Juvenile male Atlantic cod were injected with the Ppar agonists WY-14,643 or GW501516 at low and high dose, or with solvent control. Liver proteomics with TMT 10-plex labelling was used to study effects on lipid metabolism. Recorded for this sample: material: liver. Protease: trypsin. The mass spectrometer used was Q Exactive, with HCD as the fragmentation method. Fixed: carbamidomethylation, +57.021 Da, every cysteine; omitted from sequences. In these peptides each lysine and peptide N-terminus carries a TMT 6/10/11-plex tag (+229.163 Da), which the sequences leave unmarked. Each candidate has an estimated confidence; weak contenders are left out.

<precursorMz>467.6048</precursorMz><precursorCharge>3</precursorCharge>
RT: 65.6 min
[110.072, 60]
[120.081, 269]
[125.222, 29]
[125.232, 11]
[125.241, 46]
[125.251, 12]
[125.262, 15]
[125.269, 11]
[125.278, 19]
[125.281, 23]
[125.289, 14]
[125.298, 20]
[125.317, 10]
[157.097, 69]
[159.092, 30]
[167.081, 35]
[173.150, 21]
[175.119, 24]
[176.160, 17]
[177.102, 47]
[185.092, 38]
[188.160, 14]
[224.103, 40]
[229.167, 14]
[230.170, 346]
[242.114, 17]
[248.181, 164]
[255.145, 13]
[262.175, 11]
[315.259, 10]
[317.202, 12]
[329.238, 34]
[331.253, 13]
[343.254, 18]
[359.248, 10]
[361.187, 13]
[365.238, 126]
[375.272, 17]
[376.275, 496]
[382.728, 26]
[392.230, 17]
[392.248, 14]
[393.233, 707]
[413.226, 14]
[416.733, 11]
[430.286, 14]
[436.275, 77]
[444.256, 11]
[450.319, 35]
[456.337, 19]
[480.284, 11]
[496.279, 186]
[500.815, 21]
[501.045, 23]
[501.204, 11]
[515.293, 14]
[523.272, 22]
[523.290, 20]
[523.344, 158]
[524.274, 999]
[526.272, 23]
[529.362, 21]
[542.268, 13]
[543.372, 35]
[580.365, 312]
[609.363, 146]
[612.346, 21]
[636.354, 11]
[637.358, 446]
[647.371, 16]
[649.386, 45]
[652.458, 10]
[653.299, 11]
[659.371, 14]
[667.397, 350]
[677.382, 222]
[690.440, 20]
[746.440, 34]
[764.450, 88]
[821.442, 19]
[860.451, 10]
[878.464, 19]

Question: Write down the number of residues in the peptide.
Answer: 8 residues in total.

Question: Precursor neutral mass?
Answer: It is 1399.793 Da, since (m/z − 1.00728) × 3 gives that value.

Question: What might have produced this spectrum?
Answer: YMLPSGFK
Confidence: 99%

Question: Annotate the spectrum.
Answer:
120.081: immonium F
157.097: internal PS-CO
167.081: internal PS-H2O
185.092: internal PS
224.103: internal PSG-H2O
230.170: whole tag
242.114: internal PSG
262.175: y2(2+)
359.248: y1-NH3
365.238: a1
376.275: y1
382.728: y5(2+)
393.233: b1
496.279: a2
523.344: y2
524.274: b2
580.365: y3
609.363: a3
637.358: b3
649.386: y4-H2O
667.397: y4
746.440: y5-H2O
764.450: y5
821.442: b5
860.451: b6-H2O
878.464: b6

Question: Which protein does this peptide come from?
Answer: 60S ribosomal protein L32 (A0A8C4ZRU7), residues 83 to 90.